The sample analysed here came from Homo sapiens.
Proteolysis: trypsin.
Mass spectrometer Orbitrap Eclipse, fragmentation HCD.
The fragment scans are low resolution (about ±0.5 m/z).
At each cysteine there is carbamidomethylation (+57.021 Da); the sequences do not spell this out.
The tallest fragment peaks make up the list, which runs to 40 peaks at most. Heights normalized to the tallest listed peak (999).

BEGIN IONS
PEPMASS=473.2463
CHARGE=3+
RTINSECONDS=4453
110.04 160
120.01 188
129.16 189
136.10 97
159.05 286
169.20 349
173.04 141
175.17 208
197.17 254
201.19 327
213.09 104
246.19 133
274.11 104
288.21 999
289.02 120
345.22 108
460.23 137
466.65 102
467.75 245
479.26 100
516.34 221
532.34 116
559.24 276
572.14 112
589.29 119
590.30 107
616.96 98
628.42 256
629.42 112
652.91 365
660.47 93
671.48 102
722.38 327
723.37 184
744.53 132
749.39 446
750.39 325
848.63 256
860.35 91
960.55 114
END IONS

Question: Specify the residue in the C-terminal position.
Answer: R, that is, arginine.

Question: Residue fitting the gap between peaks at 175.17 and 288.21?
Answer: Taking the difference yields 113.04, in agreement with leucine or isoleucine (L/I), residue mass 113.08.

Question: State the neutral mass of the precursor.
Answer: Result 1416.717 Da; calc: (m/z − 1.00728) × 3.

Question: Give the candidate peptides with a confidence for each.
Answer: LSWATHYVGDLR (confidence 99%)

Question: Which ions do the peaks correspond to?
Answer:
* 110.04 = immonium H
* 136.10 = immonium Y
* 159.05 = immonium W
* 173.04 = a2
* 175.17 = y1
* 201.19 = b2
* 288.21 = y2
* 460.23 = y4
* 516.34 = y9^2
* 559.24 = b5 or y5
* 652.91 = y11^2
* 722.38 = y6
* 723.37 = y6+i
* 960.55 = y8

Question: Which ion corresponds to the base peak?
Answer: The signal at m/z 288.21 corresponds to y2, namely the last 2 residues (LR), charge 1+.

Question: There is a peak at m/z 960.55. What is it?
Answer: m/z 960.55 = y8; the last 8 residues (THYVGDLR), charge 1+.

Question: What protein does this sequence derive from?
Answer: FAD-dependent oxidoreductase domain-containing protein 2 (FOXRED2, Q8IWF2), residues 249 to 260.